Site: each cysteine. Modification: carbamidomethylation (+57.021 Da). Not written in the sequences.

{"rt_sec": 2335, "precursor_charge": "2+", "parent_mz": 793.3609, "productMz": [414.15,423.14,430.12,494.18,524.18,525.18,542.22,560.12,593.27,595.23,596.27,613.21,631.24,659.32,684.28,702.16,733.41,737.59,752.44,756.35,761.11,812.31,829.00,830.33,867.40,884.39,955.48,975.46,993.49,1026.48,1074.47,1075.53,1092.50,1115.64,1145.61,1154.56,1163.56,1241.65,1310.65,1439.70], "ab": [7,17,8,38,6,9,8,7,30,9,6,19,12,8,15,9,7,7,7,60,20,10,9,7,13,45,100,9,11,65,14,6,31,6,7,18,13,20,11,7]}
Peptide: GTDASQAAQYVAM[+15.9949]EK (confidence 99%)
Mods: oxidation on M13; Elemental formula: C65H104N18O26S; Calculated monoisotopic mass: 1584.7090 Da; Bond coverage: 11 of 14; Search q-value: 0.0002; Precursor neutral mass: 1584.707 Da; Stretches of unproven order: G1-A4
Fragment matches: 955.48 -> y8+, 1026.48 -> y9+, 756.35 -> y6+, 884.39 -> y7+, 494.18 -> y4+, 1092.50 -> b11+, 593.27 -> y5+, 1241.65 -> y11+, 613.21 -> b7-H2O+, 1154.56 -> y10+, 423.14 -> y3+, 684.28 -> b8-H2O+, 1074.47 -> b11-H2O+, 1163.56 -> b12+, 867.40 -> y7-NH3+, 631.24 -> b7+, 993.49 -> b10+, 1310.65 -> b13+, 812.31 -> b9-H2O+, 702.16 -> b8+, 975.46 -> b10-H2O+, 542.22 -> b6-H2O+, 560.12 -> b6+, 1145.61 -> b12-H2O+, 830.33 -> b9+, 414.15 -> b5-H2O+, 1439.70 -> b14+

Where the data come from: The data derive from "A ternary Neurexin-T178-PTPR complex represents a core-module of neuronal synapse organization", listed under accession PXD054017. Species listed for the study: Mus musculus and Rattus norvegicus. The sample: material: brain membrane fraction; treatment: affinity purification with anti-NRX1A; method: Orbitrap Elite, CID top10. Digest: trypsin. Dissociation method: CID. Fragment masses are of low resolution, good to about 0.5 m/z.